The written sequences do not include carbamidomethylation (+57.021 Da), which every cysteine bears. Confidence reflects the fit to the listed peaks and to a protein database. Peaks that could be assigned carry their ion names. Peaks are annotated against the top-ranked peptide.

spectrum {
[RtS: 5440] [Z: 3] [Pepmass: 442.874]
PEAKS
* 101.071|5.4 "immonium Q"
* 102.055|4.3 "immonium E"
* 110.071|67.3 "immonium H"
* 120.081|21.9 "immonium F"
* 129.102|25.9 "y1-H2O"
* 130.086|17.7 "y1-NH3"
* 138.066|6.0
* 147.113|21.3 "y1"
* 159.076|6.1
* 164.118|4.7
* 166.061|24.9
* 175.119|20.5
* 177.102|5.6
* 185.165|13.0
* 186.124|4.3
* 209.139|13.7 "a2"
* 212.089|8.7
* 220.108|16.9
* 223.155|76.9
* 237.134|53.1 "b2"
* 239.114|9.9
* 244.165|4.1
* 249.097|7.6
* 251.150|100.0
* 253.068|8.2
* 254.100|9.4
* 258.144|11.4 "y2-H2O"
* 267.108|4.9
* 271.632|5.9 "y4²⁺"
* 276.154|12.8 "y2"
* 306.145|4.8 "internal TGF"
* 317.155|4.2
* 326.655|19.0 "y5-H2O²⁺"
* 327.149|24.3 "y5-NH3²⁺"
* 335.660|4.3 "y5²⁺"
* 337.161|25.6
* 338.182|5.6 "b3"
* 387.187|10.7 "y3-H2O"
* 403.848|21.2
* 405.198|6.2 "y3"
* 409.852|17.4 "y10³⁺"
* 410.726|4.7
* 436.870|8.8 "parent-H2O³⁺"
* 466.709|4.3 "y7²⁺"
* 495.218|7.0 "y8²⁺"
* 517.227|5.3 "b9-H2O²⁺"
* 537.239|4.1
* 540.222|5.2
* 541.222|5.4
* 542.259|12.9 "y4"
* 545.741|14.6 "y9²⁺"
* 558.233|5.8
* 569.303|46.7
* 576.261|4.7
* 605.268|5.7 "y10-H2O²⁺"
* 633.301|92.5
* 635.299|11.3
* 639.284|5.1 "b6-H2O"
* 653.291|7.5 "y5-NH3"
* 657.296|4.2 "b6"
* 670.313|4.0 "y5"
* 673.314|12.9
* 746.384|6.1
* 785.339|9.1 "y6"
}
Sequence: VHTGFDQHEQ[+0.9840]K (99%)
Chemical formula: C57H83N17O20 | Bond coverage: 10 of 10 | Species: Homo sapiens | Neutral mass: 1325.600 Da | Order not shown by the fragments: none

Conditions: Sample origin: Homo sapiens. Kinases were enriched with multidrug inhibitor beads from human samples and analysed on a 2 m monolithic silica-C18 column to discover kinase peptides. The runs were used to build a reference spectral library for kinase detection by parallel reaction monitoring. Sample details: extract: multidrug inhibitor bead kinase enrichment; method: 2 m monolithic silica-C18 column, Q Exactive. The sample was digested using trypsin. Fragmentation technique: HCD.